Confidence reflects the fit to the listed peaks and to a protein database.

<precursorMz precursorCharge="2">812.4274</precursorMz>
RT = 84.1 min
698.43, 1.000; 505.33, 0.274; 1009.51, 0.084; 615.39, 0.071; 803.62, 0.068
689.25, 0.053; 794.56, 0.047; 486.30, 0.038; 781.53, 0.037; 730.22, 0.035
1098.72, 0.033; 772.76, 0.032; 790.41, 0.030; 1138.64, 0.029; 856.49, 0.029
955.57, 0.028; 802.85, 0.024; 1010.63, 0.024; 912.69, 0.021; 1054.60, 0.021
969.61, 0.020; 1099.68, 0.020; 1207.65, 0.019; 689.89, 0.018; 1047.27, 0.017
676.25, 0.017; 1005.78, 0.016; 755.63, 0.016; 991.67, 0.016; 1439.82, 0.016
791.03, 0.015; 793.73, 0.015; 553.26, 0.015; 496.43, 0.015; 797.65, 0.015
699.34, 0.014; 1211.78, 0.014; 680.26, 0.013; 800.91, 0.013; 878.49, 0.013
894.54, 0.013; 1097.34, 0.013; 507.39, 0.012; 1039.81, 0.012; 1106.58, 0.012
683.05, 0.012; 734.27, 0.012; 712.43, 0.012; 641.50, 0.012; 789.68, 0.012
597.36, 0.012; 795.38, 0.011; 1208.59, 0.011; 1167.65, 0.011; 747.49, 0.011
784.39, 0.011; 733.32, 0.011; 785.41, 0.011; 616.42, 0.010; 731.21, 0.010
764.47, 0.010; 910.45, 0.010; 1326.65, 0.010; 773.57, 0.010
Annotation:
* 486.30 = y_4
* 730.22 = y_6 +DE
* 698.43 = y_12++
* 1138.64 = b_10
* 505.33 = y_8++ or b_9++
* 1009.51 = y_8 or b_9
* 803.62 = prec-H2O++
* 731.21 = y_6 isotope
Best candidate: IDGITDLR(+10)DETSLR(+10) (99%)
Calculated mass: 1622.8379 Da
Bonds covered: 3 of 13

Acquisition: The material is from Staphylococcus aureus subsp. aureus str. Newman. Cleaved with trypsin. Fragmentation was done with CID. The fragment scans are low resolution (about ±0.5 m/z).